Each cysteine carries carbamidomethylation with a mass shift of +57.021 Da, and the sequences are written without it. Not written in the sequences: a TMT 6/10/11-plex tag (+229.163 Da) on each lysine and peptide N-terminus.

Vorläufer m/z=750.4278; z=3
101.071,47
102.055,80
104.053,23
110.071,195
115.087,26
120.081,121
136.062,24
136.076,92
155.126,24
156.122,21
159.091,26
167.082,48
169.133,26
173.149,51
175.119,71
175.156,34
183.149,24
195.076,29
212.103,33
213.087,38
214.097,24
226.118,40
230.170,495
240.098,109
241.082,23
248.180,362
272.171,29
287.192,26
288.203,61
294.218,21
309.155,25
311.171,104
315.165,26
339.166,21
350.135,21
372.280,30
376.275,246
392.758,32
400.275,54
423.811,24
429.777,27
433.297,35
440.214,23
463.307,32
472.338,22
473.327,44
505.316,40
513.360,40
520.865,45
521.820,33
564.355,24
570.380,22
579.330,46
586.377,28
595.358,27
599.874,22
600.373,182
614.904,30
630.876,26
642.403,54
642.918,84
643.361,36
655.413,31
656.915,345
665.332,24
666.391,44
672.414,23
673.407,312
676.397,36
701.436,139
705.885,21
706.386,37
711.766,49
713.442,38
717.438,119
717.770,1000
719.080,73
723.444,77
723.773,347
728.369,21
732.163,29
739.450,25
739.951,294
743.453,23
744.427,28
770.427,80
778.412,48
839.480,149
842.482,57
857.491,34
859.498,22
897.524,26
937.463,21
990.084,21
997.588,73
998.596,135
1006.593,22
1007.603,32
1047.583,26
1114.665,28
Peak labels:
| m/z | ion |
|---|---|
| 376.275 | y1 |
| 505.316 | y2 |
| 673.407 | y4 |
| 937.463 | y6 |
| 287.192 | b1 |
| 400.275 | b2 |
| 513.360 | b3 |
| 642.403 | b4 |
| 713.442 | b5 |
| 842.482 | b6 |
| 600.373 | b7++ |
| 656.915 | b8++ |
| 839.480 | y6-H3PO4 |
| 655.413 | y8-H3PO4++ |
| 739.951 | b10-H3PO4++ |
| 372.280 | a2 |
| 717.770 | p-H3PO4+++ |
| 744.427 | p-H2O+++ |
| 102.055 | imm E |
| 230.170 | whole tag |
Sequences that fit: {"GLLEAEKLPS(ph)PAEK": "99%"}
Modifications: phosphorylation on S10
Chemical formula: C90[13C]12H173N19[15N]3O31P
Calculated monoisotopic mass: 2248.2688 Da
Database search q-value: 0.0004
Protein match: Vesicle transport protein USE1 (use1, Q7ZTY7)
Protein positions: 70-83
Neutral mass: 2248.262 Da
Stretches of unproven order: P9-S10, P11-A12

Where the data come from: Source organism: Danio rerio. Liver lysis in 8 M urea, trypsin digestion, TMT labelling and pooling, high-pH reverse-phase fractionation into 6 fractions, IMAC phosphopeptide enrichment; nanoLC (EASY-nLC 1000) Q Exactive Plus DDA, HCD. Sample conditions: material: liver; extract: IMAC phosphopeptide enrichment; tmt mix: wild type and elovl6 knockout livers. Protein cleavage by trypsin. Measured on Q Exactive Plus (HCD).